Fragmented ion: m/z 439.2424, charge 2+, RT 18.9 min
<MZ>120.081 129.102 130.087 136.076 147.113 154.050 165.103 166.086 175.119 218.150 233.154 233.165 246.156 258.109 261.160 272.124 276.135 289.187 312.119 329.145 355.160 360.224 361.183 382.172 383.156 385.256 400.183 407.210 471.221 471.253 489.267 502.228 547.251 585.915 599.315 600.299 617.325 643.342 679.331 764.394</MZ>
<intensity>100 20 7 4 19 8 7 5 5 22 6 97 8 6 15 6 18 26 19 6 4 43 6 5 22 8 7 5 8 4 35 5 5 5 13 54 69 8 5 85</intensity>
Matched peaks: y1 +K = 147.113; y2 +A = 218.150; y3 +A = 289.187; y4 +A = 360.224; y5 +E = 489.267; y6 +Q = 617.325; y7 +F = 764.394; b2 +IF = 261.160; y1-H2O = 129.102; y1-NH3 = 130.087; y5-H2O = 471.253; y6-H2O = 599.315; y6-NH3 = 600.299; a2 = 233.165; int QE = 258.109; int EAA = 272.124; int FQ = 276.135; int QEA = 329.145; int QEAA = 400.183; imm(F) = 120.081
Assignment: IFQEAAAK
Confidence: 99%
Modified residues: none | Calculated monoisotopic mass: 876.4705 Da | Share of listed intensity explained: 81% | Bonds covered: 7 of 7 | Protein: AAA family ATPase (THSYN_11765, A0A2K8U7N7) | Protein's organism: Candidatus Thiodictyon | Measured neutral mass: 876.470 Da

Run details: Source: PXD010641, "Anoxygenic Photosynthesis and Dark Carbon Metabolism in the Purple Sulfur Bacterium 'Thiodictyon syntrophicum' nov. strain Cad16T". Species of origin: Candidatus Thiodictyon syntrophicum str. Cad16. Conditions of this sample: strain: Cad16T; genome: GCA_002813775.1; material: cells from in situ dialysis bag culture; medium: autotrophic Pfennig's medium II; setting: Lake Cadagno chemocline, in situ. Protease for the digest: trypsin. Instrument: Q Exactive (fragmentation by HCD).